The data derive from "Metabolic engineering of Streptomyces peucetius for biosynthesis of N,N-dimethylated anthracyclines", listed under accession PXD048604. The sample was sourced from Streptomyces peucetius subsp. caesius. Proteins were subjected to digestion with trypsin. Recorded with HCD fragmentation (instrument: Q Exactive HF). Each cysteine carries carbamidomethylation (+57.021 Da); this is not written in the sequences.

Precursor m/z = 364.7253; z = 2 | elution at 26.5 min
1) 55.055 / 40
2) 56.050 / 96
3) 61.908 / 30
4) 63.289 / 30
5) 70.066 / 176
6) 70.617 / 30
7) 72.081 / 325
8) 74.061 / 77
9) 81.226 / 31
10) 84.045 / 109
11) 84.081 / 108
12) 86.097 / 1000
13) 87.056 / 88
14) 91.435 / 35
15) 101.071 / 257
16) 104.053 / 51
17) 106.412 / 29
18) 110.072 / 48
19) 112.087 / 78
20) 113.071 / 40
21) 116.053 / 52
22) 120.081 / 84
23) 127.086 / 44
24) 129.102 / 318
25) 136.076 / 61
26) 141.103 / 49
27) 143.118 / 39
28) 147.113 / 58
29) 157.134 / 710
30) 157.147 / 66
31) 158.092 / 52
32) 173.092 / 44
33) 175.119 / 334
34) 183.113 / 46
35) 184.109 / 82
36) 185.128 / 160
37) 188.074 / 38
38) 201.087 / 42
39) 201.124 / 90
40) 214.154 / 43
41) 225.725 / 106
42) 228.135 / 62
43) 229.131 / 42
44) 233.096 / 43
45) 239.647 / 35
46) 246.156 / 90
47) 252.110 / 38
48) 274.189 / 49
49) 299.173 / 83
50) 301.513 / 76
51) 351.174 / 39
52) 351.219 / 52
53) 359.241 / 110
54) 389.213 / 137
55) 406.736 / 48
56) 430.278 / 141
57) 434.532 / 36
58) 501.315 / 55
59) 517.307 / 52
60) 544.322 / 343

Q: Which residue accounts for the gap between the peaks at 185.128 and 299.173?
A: Gap of 114.045 observed, consistent with residue mass 114.043 for asparagine (N).

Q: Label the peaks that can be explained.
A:
m/z 175.119: y1 +R
m/z 246.156: y2 +A
m/z 359.241: y3 +L
m/z 430.278: y4 +A
m/z 544.322: y5 +N
m/z 185.128: b2 +AL
m/z 299.173: b3 +N
m/z 158.092: y1-NH3
m/z 229.131: y2-NH3
m/z 157.134: a2
m/z 228.135: LN internal
m/z 86.097: L/I immonium
m/z 87.056: N immonium
m/z 112.087: R-NH3 immonium

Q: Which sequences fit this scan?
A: ALNALAR (0.98)